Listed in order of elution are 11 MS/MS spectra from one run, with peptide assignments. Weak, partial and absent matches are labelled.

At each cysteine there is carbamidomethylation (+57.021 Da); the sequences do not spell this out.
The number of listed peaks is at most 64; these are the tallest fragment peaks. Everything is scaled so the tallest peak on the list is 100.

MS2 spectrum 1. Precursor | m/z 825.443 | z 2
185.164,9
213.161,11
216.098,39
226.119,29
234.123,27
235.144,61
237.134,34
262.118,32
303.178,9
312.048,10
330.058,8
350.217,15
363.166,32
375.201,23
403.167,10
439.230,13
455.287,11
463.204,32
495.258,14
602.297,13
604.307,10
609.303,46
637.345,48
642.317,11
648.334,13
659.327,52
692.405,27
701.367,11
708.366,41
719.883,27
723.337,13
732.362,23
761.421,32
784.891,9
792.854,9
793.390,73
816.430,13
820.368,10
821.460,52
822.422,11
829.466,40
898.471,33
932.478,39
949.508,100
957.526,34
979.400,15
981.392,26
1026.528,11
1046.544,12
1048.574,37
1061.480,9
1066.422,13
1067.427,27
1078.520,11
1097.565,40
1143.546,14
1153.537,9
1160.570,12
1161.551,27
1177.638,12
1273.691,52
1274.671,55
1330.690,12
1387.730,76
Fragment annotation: y4 = 495.258, y5 = 609.303, y6 = 708.366, y7 = 821.460, y8 = 949.508, y9 = 1048.574, y11 = 1273.691, y11^2 = 637.345, y12 = 1330.690, y13 = 1387.730, b6 = 602.297, b7 = 701.367, y8-NH3 = 932.478, a2 = 235.144, precursor-H2O^2 = 816.430
Interpretation: VYGGPQVQLVNNSFK
Conf.: very high, 99%
Mods: none | Explained intensity: 37% | Taxon: Homo sapiens | Order taken from the database: V1-Y2, P5-Q6, N12-K15

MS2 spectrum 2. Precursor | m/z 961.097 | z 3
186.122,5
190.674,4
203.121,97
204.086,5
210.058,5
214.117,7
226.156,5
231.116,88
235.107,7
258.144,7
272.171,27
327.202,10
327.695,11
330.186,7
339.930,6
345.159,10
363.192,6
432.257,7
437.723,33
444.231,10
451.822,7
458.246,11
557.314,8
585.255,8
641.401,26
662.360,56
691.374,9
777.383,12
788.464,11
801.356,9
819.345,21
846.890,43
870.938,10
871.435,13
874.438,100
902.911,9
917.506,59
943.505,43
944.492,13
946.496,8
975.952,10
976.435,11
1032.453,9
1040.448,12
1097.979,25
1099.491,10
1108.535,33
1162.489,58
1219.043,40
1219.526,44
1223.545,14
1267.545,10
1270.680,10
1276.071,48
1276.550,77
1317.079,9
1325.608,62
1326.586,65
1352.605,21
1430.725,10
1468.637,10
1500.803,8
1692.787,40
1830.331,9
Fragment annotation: y2 = 272.171, y6 = 662.360, y7 = 777.383, y8 = 874.438, y8^2 = 437.723, y10 = 1108.535, y11 = 1223.545, y12 = 1352.605, y15 = 1692.787, y15^2 = 846.890, y17^2 = 975.952, y18^2 = 1040.448, y19^2 = 1097.979, y20^2 = 1162.489, y21^2 = 1219.043, y22^2 = 1276.550, b2 = 231.116, b3 = 330.186, y16-NH3^2 = 902.911, y22-H2O^2 = 1267.545, y23-H2O^2 = 1317.079, a2 = 203.121, int PK = 226.156, int FS = 235.107
Interpretation: VMVN[Deamidated]LEDEEEPKDEDFSPDGGYIPR
Conf.: low, 50%
Competing matches: VMVNLEDEEEPKDEDFSPDGGYIPR selected as M+1, low, 50%
Deamidation and a 13C precursor both add about 1 Da.
Taxon: Homo sapiens

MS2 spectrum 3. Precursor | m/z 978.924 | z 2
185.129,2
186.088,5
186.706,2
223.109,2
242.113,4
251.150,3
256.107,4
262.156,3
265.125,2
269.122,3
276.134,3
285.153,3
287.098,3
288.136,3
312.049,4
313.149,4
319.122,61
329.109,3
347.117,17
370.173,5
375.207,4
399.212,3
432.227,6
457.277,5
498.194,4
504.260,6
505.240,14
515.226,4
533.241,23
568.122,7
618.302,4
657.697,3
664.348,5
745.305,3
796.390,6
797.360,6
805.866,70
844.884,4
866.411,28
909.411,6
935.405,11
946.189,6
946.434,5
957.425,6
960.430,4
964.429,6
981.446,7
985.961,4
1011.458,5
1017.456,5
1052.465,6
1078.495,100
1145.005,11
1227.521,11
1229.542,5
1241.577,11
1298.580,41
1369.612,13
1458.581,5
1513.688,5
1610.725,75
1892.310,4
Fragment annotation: y4 = 504.260, y5 = 618.302, y7 = 866.411, y8 = 981.446, y9 = 1078.495, y11 = 1298.580, y12 = 1369.612, y15 = 1610.725, y15^2 = 805.866, b2 = 347.117, y15-NH3^2 = 797.360, b2-H2O = 329.109, a2 = 319.122, int PGS = 242.113, int TNP = 313.149, int PGSAG = 370.173
Interpretation: CWPGSAGYPDFTNPTMR
Conf.: very high, 99%
Mods: only the fixed ones | Explained intensity: 64% | Taxon: Homo sapiens | Order taken from the database: C1-W2, P3-S5, G7-Y8, F11-T12, P14-R17

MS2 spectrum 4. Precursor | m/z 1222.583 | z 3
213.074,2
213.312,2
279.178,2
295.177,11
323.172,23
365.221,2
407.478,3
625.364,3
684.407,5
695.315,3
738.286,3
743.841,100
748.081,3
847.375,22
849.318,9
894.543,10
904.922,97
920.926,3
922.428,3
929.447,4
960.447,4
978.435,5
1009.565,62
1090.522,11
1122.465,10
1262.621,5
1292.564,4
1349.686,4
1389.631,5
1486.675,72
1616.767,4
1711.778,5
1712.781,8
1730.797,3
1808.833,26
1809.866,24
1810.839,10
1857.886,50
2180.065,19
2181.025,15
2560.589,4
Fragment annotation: y8 = 847.375, y11 = 1122.465, y13 = 1292.564, y14 = 1389.631, y14^2 = 695.315, y15 = 1486.675, y15^2 = 743.841, y18 = 1711.778, y19 = 1808.833, y19^2 = 904.922, b6 = 684.407, b8 = 894.543, b9 = 1009.565, b12 = 1349.686, b16 = 1857.886, b16^2 = 929.447, b20 = 2180.065, b20^2 = 1090.522, y20-NH3^2 = 960.447, b15-NH3 = 1712.781, b16-NH3^2 = 920.926, int QPP = 323.172
Interpretation: VLLSRDPLDPNECGYQPPGAPPGLGSMPSSSCGPR
Conf.: high, 90%
Mods: only the fixed ones | Explained intensity: 83% | Taxon: Homo sapiens | Order taken from the database: V1-D6, P7-L8, P10-E12, C13-Q16, P18-A20, G23-L24, G25-M27, P28-R35

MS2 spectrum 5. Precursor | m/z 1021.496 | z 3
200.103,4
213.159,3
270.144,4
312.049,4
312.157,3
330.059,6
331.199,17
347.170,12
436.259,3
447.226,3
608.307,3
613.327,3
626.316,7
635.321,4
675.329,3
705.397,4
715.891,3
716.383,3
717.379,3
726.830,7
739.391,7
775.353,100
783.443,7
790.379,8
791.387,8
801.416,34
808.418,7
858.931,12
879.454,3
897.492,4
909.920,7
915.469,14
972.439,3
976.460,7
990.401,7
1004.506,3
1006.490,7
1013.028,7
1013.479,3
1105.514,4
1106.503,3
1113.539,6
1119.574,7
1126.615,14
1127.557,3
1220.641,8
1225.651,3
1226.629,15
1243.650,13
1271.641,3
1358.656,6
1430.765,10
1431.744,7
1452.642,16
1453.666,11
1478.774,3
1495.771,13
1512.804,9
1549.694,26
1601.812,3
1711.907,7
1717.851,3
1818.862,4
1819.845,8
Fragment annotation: y4 = 447.226, y6 = 675.329, y9 = 976.460, y10 = 1105.514, y13 = 1452.642, y13^2 = 726.830, y14 = 1549.694, y14^2 = 775.353, y17 = 1818.862, y17^2 = 909.920, y21^2 = 1127.557, b2 = 200.103, b3 = 347.170, b7 = 808.418, b11 = 1243.650, b14 = 1512.804, b7-NH3 = 791.387, b10-NH3 = 1113.539, b11-H2O = 1225.651, b11-NH3 = 1226.629, b11-H2O^2 = 613.327, b14-NH3 = 1495.771, int PAT = 270.144, int PPQI = 436.259
Interpretation: QAFPNIHPPQIPATPPSYESVDDINADK selected as M+1
Conf.: high, 90%
Mods: none | Explained intensity: 51% | Taxon: Homo sapiens | Order taken from the database: Q1-A2, P4-H7, P8-I11, P12-T14, P16-Y18, S20-D22, D23-I24, N25-K28

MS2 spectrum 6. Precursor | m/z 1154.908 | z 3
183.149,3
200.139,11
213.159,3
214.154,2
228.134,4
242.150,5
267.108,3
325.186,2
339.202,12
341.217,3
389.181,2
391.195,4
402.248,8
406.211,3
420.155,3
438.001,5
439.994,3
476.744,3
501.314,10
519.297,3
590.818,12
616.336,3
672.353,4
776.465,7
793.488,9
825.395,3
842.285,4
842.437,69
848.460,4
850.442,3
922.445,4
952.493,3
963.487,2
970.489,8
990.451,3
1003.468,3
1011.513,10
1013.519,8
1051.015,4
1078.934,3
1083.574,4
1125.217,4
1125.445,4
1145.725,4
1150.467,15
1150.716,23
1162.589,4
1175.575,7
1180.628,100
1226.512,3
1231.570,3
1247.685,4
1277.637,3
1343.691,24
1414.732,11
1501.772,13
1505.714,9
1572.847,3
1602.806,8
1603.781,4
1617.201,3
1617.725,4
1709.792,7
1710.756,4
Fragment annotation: y3 = 402.248, y4 = 501.314, y5 = 616.336, y7 = 842.437, y8 = 970.489, y9 = 1083.574, y10 = 1180.628, y10^2 = 590.818, y11 = 1343.691, y11^2 = 672.353, y12 = 1414.732, y13 = 1501.772, y14 = 1602.806, b2 = 242.150, b3 = 341.217, b7 = 793.488, b14^2 = 850.442, y7-NH3 = 825.395, y8-H2O = 952.493, y8-H2O^2 = 476.744, b7-NH3 = 776.465, b18-H2O^2 = 1051.015, a2 = 214.154, int LN-CO = 200.139, int IV = 213.159, int LN = 228.134, int PLN = 325.186, int PLQ = 339.202, int CTSA = 420.155
Interpretation: QIVKPLNPNFCFLQCTSAYPLQPEDVNLR selected as M+1
Conf.: low, 55%
Competing matches: QIVKPLNPN[Deamidated]FCFLQCTSAYPLQPEDVNLR, very low, 20%; QIVKPLNPNFCFLQ[Deamidated]CTSAYPLQPEDVNLR, very low, 15%
Taxon: Homo sapiens

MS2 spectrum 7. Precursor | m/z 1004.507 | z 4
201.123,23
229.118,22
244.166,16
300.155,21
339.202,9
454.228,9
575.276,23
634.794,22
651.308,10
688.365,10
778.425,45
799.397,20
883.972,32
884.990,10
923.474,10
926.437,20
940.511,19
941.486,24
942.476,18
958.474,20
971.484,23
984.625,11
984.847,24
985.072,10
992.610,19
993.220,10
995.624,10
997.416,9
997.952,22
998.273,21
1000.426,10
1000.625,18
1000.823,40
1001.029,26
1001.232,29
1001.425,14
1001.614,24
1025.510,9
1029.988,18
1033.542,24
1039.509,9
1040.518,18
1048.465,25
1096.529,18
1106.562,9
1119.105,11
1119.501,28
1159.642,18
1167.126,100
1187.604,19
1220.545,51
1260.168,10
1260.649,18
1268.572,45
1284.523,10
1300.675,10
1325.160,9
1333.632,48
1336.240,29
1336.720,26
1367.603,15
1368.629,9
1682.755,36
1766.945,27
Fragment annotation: y8 = 941.486, y9 = 1040.518, y10 = 1187.604, y11 = 1300.675, y15 = 1766.945, y15^2 = 883.972, y16^2 = 940.511, y18^2 = 1033.542, y21^2 = 1167.126, y21^3 = 778.425, y23^2 = 1260.168, b2 = 229.118, b3 = 300.155, b7 = 799.397, b9 = 1025.510, b10 = 1096.529, b12 = 1268.572, b12^2 = 634.794, b16 = 1682.755, y8-H2O = 923.474, a2 = 201.123, int LPQ = 339.202, int DLPQ = 454.228
Interpretation: DLAVERDPEAGDVEADPGLADLPQQLLFVHQGETELK
Conf.: high, 90%
Mods: none | Explained intensity: 42% | Taxon: Homo sapiens | Order taken from the database: D1-L2, V4-D7, P8-E9, G11-D12, V13-E14, A15-D16, P17-L19, A20-D21, P23-L26, H30-K37

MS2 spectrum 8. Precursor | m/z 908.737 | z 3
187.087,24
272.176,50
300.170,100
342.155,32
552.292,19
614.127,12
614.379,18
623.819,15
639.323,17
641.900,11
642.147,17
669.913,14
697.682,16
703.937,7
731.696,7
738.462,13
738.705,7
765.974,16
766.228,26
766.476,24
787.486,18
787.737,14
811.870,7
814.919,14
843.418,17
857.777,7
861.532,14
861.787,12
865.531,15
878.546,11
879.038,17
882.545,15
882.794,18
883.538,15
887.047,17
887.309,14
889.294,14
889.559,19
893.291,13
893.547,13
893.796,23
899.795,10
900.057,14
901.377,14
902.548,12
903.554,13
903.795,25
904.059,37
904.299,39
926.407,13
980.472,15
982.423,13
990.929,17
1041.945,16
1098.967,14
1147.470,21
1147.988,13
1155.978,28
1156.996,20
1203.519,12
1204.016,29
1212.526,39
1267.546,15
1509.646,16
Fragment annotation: y2 = 342.155, y4 = 552.292, y5 = 639.323, y7 = 843.418, y8 = 980.472, y11 = 1267.546, y13 = 1509.646, y14^2 = 811.870, y16^2 = 926.407, y17^2 = 990.929, y20^2 = 1155.978, y21^2 = 1212.526, b2 = 300.170, y1-H2O = 187.087, y20-NH3^2 = 1147.470, y21-H2O^2 = 1203.519, y21-NH3^2 = 1204.016, a2 = 272.176
Interpretation: LWLDNTENDLNQGDDHGFSPLHW selected as M+1
Conf.: moderate, 65%
Competing matches: LWLDN[Deamidated]TENDLNQGDDHGFSPLHW, very low, 20%
Taxon: Homo sapiens

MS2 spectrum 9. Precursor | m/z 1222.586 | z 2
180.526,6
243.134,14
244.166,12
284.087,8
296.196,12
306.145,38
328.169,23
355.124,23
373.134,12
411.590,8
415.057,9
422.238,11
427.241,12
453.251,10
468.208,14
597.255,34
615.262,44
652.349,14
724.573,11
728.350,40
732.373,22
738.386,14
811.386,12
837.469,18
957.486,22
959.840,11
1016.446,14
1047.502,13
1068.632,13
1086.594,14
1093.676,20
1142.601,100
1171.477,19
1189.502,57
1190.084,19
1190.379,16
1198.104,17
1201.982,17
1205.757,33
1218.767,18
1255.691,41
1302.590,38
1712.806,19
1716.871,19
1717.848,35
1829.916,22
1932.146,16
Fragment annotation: y2 = 306.145, y6 = 732.373, y8 = 957.486, y10 = 1142.601, y11 = 1255.691, y16 = 1829.916, b4 = 373.134, b6 = 615.262, b7 = 728.350, b11 = 1189.502, b12 = 1302.590, b16 = 1712.806, b3-H2O = 284.087, b4-H2O = 355.124, b5-H2O = 468.208, b6-H2O = 597.255, b8-H2O = 811.386, int LE = 243.134, int PVM = 328.169, int PQPV = 422.238, int PQPVMV = 652.349
Interpretation: EGDALELTCEAIGKPQPVMVTW
Conf.: high, 90%
Mods: only the fixed ones | Explained intensity: 60% | Taxon: Homo sapiens | Order taken from the database: E1-A4, L5-E6, T8-A11, G13-K14, P15-Q16, P17-V20, T21-W22

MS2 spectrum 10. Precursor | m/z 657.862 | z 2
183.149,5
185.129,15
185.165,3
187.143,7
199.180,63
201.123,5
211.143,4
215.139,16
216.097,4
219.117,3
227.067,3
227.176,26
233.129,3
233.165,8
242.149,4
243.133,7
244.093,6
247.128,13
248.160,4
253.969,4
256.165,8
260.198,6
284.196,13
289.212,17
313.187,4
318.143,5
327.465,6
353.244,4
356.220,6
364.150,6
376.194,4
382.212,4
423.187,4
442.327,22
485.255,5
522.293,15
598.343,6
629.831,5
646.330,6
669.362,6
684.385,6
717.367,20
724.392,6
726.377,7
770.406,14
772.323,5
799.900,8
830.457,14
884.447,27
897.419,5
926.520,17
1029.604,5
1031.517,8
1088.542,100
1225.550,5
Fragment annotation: y2 = 260.198, y4 = 522.293, y5 = 669.362, y6 = 770.406, y7 = 884.447, y8 = 1031.517, y9 = 1088.542, b2 = 227.176, b3 = 284.196, a2 = 199.180, int NT = 216.097, int TFD = 364.150
Interpretation: LLGFNTFDFIK
Conf.: very high, 99%
Mods: none | Explained intensity: 48% | Taxon: Homo sapiens | Order taken from the database: D8-F9, I10-K11

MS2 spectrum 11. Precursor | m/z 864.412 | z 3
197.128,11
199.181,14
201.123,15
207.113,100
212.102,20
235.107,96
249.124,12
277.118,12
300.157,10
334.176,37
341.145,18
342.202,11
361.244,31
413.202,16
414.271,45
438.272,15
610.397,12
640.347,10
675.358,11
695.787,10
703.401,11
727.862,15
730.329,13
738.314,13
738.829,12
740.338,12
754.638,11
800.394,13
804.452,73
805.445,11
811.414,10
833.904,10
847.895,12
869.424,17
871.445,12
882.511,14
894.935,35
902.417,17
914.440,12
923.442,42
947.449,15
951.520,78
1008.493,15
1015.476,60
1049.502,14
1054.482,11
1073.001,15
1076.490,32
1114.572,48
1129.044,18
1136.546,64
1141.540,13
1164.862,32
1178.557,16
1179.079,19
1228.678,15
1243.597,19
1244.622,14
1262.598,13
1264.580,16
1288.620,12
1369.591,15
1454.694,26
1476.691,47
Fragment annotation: y3 = 361.244, y6 = 703.401, y7 = 804.452, y8 = 951.520, y9 = 1114.572, y10 = 1243.597, y12 = 1454.694, y12^2 = 727.862, y18^2 = 1129.044, y19^2 = 1178.557, b2 = 235.107, b3 = 334.176, b9 = 1136.546, b12 = 1476.691, b12^2 = 738.829, b12-NH3^2 = 730.329, a2 = 207.113, int PN = 212.102, int FT = 249.124, int EF = 277.118, int EPN = 341.145, int VLE = 342.202
Interpretation: SFVLEFHFEPNEYFTNEVLTK selected as M+1
Conf.: moderate, 80%
Competing matches: SFVLEFHFEPN[Deamidated]EYFTNEVLTK, very low, 10%
Deamidation and a 13C precursor both add about 1 Da.
Taxon: Homo sapiens

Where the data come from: This one is from Homo sapiens. Sample conditions: material: cell lysate tryptic digest; method: 1D RP UHPLC-MS/MS, 600 min gradient. Dissociation method: HCD.